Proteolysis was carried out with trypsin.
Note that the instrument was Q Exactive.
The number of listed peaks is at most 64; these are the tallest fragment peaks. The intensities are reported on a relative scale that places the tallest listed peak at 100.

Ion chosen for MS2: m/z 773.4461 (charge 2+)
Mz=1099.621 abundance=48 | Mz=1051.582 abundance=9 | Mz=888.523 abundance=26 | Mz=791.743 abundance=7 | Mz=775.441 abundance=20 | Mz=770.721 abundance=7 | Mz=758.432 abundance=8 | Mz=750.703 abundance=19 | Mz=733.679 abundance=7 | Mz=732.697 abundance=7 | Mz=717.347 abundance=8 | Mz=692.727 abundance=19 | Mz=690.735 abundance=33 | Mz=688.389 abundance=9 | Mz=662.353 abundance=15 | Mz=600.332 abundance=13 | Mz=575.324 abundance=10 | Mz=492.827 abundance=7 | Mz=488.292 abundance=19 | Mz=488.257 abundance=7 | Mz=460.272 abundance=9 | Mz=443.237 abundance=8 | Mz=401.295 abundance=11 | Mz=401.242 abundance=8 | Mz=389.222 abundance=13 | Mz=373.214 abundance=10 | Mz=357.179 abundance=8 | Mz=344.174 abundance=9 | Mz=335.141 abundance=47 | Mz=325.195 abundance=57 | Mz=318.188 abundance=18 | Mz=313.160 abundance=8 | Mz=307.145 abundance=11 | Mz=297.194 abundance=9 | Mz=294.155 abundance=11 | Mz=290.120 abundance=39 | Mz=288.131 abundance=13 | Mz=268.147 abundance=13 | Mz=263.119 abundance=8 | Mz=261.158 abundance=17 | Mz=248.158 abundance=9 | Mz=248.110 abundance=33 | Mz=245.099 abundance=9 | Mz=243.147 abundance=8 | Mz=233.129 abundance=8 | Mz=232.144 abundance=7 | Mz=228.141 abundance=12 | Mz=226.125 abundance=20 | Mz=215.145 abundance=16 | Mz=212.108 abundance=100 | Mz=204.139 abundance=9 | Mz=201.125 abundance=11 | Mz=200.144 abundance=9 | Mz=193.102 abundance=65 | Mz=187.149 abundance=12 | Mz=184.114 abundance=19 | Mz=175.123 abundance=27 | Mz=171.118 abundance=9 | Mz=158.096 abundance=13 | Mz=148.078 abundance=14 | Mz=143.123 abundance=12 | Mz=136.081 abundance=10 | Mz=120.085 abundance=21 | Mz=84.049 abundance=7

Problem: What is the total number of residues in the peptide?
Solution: Peptide length = 16 residues.

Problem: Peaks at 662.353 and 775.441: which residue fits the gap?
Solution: The interval measures 113.088 and matches leucine or isoleucine (L/I), residue mass 113.084.

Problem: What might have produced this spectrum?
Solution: AVPNLYIISSVAGGGK, probability 99%

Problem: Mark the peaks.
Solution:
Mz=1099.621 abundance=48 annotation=? | Mz=1051.582 abundance=9 annotation=y11 | Mz=888.523 abundance=26 annotation=y10 | Mz=791.743 abundance=7 annotation=? | Mz=775.441 abundance=20 annotation=y9 | Mz=770.721 abundance=7 annotation=? | Mz=758.432 abundance=8 annotation=y9-NH3 | Mz=750.703 abundance=19 annotation=? | Mz=733.679 abundance=7 annotation=? | Mz=732.697 abundance=7 annotation=? | Mz=717.347 abundance=8 annotation=? | Mz=692.727 abundance=19 annotation=? | Mz=690.735 abundance=33 annotation=? | Mz=688.389 abundance=9 annotation=y14^2 | Mz=662.353 abundance=15 annotation=y8 | Mz=600.332 abundance=13 annotation=? | Mz=575.324 abundance=10 annotation=y7 | Mz=492.827 abundance=7 annotation=? | Mz=488.292 abundance=19 annotation=y6 | Mz=488.257 abundance=7 annotation=? | Mz=460.272 abundance=9 annotation=? | Mz=443.237 abundance=8 annotation=? | Mz=401.295 abundance=11 annotation=? | Mz=401.242 abundance=8 annotation=? | Mz=389.222 abundance=13 annotation=y5 | Mz=373.214 abundance=10 annotation=? | Mz=357.179 abundance=8 annotation=? | Mz=344.174 abundance=9 annotation=? | Mz=335.141 abundance=47 annotation=? | Mz=325.195 abundance=57 annotation=? | Mz=318.188 abundance=18 annotation=y4 | Mz=313.160 abundance=8 annotation=? | Mz=307.145 abundance=11 annotation=? | Mz=297.194 abundance=9 annotation=? | Mz=294.155 abundance=11 annotation=? | Mz=290.120 abundance=39 annotation=? | Mz=288.131 abundance=13 annotation=? | Mz=268.147 abundance=13 annotation=? | Mz=263.119 abundance=8 annotation=? | Mz=261.158 abundance=17 annotation=y3 | Mz=248.158 abundance=9 annotation=? | Mz=248.110 abundance=33 annotation=? | Mz=245.099 abundance=9 annotation=? | Mz=243.147 abundance=8 annotation=y3-H2O | Mz=233.129 abundance=8 annotation=? | Mz=232.144 abundance=7 annotation=? | Mz=228.141 abundance=12 annotation=? | Mz=226.125 abundance=20 annotation=? | Mz=215.145 abundance=16 annotation=? | Mz=212.108 abundance=100 annotation=? | Mz=204.139 abundance=9 annotation=y2 | Mz=201.125 abundance=11 annotation=? | Mz=200.144 abundance=9 annotation=? | Mz=193.102 abundance=65 annotation=? | Mz=187.149 abundance=12 annotation=? | Mz=184.114 abundance=19 annotation=? | Mz=175.123 abundance=27 annotation=? | Mz=171.118 abundance=9 annotation=b2 | Mz=158.096 abundance=13 annotation=? | Mz=148.078 abundance=14 annotation=? | Mz=143.123 abundance=12 annotation=a2 | Mz=136.081 abundance=10 annotation=? | Mz=120.085 abundance=21 annotation=? | Mz=84.049 abundance=7 annotation=?

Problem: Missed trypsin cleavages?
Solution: None were missed.

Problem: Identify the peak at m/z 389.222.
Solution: The m/z 389.222 peak is y5, meaning the last 5 residues (AGGGK), charge 1+.